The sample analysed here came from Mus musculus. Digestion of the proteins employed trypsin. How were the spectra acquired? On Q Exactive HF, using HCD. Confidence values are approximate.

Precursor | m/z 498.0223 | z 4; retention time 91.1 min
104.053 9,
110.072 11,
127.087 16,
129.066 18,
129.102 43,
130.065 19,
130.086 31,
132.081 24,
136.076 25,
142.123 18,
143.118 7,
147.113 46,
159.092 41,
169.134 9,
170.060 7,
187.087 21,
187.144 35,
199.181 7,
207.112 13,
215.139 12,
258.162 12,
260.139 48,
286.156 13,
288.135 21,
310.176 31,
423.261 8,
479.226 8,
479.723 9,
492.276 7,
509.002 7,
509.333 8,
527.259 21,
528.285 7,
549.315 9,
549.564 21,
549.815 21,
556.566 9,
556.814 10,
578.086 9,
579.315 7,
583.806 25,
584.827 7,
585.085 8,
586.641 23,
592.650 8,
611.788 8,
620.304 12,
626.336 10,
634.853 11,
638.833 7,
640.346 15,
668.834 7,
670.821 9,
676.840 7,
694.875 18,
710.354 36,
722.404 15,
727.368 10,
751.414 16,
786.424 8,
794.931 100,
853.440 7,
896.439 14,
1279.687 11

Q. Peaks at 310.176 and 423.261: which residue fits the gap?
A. The residue matching the gap of 113.085 is leucine or isoleucine (L/I), residue mass 113.084.

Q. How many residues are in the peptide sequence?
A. A total of 16 residues.

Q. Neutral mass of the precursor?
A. Taking the proton mass 1.00728 off the m/z and then multiplying by 4 gives 1988.060 Da.

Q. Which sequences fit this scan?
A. ITWSIIREHMGEILYK (confident, 99%)

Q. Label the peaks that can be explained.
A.
104.053 immonium M
110.072 immonium H
129.102 y1-H2O
130.086 y1-NH3
136.076 immonium Y
147.113 y1
159.092 immonium W
187.144 a2
215.139 b2
310.176 y2
423.261 y3
694.875 y11²⁺
722.404 y6
727.368 b12²⁺
751.414 y12²⁺
786.424 y13-NH3²⁺
794.931 y13²⁺